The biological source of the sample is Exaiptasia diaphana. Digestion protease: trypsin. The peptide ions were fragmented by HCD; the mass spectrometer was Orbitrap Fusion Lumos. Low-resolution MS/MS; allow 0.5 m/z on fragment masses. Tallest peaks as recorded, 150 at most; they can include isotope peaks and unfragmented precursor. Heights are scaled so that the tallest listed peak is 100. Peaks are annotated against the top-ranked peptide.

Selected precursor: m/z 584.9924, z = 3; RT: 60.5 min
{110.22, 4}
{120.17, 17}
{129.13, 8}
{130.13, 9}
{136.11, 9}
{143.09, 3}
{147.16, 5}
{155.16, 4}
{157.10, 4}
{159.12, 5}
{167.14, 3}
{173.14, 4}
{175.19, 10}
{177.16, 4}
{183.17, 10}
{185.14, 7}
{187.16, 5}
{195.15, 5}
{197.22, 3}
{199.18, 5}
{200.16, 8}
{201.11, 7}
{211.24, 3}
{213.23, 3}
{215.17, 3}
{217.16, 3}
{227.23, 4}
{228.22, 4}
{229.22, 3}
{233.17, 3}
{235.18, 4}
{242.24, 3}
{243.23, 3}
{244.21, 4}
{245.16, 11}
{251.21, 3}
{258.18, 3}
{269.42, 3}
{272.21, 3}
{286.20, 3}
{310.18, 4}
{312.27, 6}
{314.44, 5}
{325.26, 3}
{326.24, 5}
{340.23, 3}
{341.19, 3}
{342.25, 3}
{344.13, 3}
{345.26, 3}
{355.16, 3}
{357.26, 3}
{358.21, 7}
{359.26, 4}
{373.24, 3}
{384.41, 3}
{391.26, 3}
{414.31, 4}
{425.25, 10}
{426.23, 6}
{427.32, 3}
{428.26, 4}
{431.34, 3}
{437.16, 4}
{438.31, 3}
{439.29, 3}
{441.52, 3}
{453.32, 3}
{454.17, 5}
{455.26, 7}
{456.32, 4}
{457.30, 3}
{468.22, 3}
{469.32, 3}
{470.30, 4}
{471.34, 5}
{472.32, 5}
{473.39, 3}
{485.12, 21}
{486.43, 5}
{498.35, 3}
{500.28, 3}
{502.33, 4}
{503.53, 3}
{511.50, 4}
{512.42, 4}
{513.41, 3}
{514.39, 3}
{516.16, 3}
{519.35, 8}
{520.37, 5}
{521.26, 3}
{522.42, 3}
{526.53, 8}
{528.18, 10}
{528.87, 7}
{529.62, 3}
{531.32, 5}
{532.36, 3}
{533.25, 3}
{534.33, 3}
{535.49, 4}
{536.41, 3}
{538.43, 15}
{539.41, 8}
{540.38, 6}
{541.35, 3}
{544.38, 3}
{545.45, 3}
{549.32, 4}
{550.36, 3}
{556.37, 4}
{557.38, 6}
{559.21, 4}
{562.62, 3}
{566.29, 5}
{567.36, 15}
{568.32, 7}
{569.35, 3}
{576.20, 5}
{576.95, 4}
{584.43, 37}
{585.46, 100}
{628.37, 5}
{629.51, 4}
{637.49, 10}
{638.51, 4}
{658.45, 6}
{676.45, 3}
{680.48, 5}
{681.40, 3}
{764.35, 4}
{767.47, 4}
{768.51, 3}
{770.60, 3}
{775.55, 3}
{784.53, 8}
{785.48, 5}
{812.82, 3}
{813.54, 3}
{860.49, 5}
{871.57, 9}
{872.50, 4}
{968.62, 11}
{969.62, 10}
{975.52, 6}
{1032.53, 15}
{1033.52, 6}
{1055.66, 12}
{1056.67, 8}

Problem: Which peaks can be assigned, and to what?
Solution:
m/z 485.12: y8^2+ or b9^2+
m/z 120.17: Imm-F
m/z 567.36: b5-H2O
m/z 538.43: y4
m/z 1055.66: y9
m/z 968.62: y8
m/z 637.49: y5
m/z 425.25: y3
m/z 528.18: y9^2+
m/z 175.19: y1
m/z 871.57: y7
m/z 200.16: a2
m/z 784.53: y6
m/z 1056.67: y9 isotope
m/z 455.26: b4-NH3
m/z 312.27: y2
m/z 326.24: b3-NH3
m/z 638.51: y5 isotope
m/z 228.22: b2
m/z 872.50: y7 isotope
m/z 110.22: Imm-H

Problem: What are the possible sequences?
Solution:
* QVDELISPSFVILHR	secure, 99%